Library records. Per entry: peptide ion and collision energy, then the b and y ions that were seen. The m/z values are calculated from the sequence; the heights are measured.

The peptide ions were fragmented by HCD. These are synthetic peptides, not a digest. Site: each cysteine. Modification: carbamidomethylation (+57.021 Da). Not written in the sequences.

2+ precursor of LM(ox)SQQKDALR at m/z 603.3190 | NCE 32
175.119	34	y1
261.127	20	b2
359.240	40	y3
473.259	64	y8++
474.267	33	y4
546.777	46	y9++
602.362	19	y5
730.421	29	y6
858.479	16	y7
945.511	100	y8

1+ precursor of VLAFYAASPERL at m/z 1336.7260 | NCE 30
213.160	18	b2
284.197	39	b3
288.203	100	y2
431.265	18	b4
514.298	48	y4
594.329	20	b5
601.330	22	y5
665.366	30	b6
672.367	14	y6
736.403	22	b7
743.405	15	y7
823.435	17	b8
906.468	9	y8
1205.631	50	b11

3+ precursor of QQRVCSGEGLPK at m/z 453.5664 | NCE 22
147.113	5	y1
244.166	22	y2
256.651	3	b4++
257.124	1	b2
336.666	4	b5++
344.187	2	y7++
380.182	2	b6++
414.271	13	y4
424.203	5	y8++
501.725	2	b9++
512.294	5	b4
543.314	7	y5
551.787	12	y10++
558.267	100	b10++
600.335	15	y6
615.817	8	y11++
672.325	4	b5
687.367	20	y7
847.398	6	y8
1002.442	2	b9

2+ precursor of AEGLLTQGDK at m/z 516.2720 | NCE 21
147.113	2	y1
201.087	63	b2
258.108	18	b3
262.140	1	y2
319.161	7	y3
331.179	1	y6++
371.193	24	b4
387.721	1	y7++
416.232	7	y8++
447.220	7	y4
480.753	9	y9++
484.277	14	b5
548.267	42	y5
585.324	2	b6
661.352	62	y6
713.383	2	b7
770.404	1	b8
774.436	7	y7
831.457	100	y8
885.431	2	b9
960.500	1	y9

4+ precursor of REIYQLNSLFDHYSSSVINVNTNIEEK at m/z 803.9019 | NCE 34
147.113	44	y1
276.155	16	y2
402.224	18	b6++
405.198	21	y3
518.282	13	y4
562.298	14	b4
632.325	24	y5
690.351	26	b11++
690.357	26	b5
733.373	50	y6
758.881	35	b12++
803.441	84	b6
840.412	58	b13++
847.416	100	y7
883.928	33	b14++
884.436	29	y23+++
917.484	14	b7
927.444	33	b15++
946.484	32	y8
970.961	44	b16++
1004.516	23	b8
1020.495	31	b17++
1060.527	52	y9
1077.037	26	b18++
1134.058	29	b19++
1379.695	18	b11

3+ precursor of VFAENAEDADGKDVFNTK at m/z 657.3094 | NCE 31
147.113	17	y1
247.144	37	b2
248.160	6	y2
318.181	10	b3
362.203	7	y3
454.745	4	y8++
509.272	10	y4
547.777	6	y10++
605.291	6	y11++
608.340	9	y5
624.281	4	b12++
669.812	10	y12++
705.331	16	y13++
723.367	11	y6
762.352	32	y14++
826.874	30	y15++
862.392	100	y16++
908.484	11	y8
935.926	21	y17++
1023.511	5	y9
1094.548	7	y10
1209.575	9	y11
1338.617	5	y12

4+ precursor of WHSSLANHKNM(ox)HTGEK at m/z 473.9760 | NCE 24
147.113	8	y1
286.145	2	y5++
324.146	45	b2
333.177	6	y3
359.663	2	y6++
366.510	7	y9+++
404.524	5	y10+++
411.178	2	b3
416.685	3	y7++
428.203	4	y11+++
434.225	10	y4
441.540	2	b11+++
465.898	4	y12+++
467.220	4	b8++
480.732	11	y8++
487.226	6	b12+++
494.909	7	y13+++
498.210	2	b4
520.909	4	b13+++
523.919	100	y14+++
531.267	3	b9++
549.261	11	y9++
569.606	67	y15+++
582.930	23	b15+++
588.289	2	b10++
606.283	11	y10++
611.294	3	b5
641.802	9	y11++
682.331	2	b6
698.344	8	y12++
741.860	2	y13++
785.376	3	y14++
796.374	3	b7
832.362	1	y7

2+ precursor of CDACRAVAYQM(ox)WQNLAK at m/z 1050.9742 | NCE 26
218.150	7	y2
331.234	13	y3
445.277	17	y4
573.336	6	y5
671.771	6	b11++
828.839	6	b13++
833.339	27	b7
885.861	16	b14++
904.376	23	b8
913.445	100	y15++
942.403	53	b15++
977.922	24	b16++
1067.440	27	b9
1195.498	9	b10
1268.609	7	y10

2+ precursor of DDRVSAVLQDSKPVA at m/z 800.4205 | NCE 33
189.123	6	y2
286.176	100	y3
387.162	6	b3
414.271	8	y4
501.303	7	y5
644.300	9	b6
706.362	14	b13++
742.907	9	y14++
743.368	39	b7
744.389	8	y7
755.897	8	b14++
856.452	31	b8
857.473	10	y8
956.541	8	y9
984.511	24	b9
1099.538	56	b10
1186.570	33	b11
1314.665	76	b12